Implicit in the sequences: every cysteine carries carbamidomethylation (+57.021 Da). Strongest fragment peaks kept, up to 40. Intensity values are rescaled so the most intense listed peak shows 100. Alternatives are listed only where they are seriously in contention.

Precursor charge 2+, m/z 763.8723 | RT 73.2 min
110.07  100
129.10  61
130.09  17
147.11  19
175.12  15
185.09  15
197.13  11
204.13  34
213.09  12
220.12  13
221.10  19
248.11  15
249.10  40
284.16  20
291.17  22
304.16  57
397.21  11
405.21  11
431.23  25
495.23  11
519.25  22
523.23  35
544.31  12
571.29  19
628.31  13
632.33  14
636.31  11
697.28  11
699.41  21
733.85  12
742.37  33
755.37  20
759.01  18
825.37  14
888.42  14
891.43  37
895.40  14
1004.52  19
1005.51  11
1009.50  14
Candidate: [Carbamyl]-DLNHICVINNSGK
Chance of being right: 80%
Precursor neutral mass: 1525.730 Da
Marked peaks: 110.07 = immonium H, 129.10 = y1-H2O+, 130.09 = y1-NH3+, 147.11 = y1+, 204.13 = y2+, 291.17 = y3+, 405.21 = y4+, 495.23 = a4+, 519.25 = y5+, 523.23 = b4+, 571.29 = y10++, 628.31 = y11++, 632.33 = y6+, 636.31 = b5+, 755.37 = prec-NH3++, 891.43 = y8+, 895.40 = b7+, 1004.52 = y9+

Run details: Sample: Nematostella vectensis. Enzyme: trypsin. Setup: Q Exactive, HCD.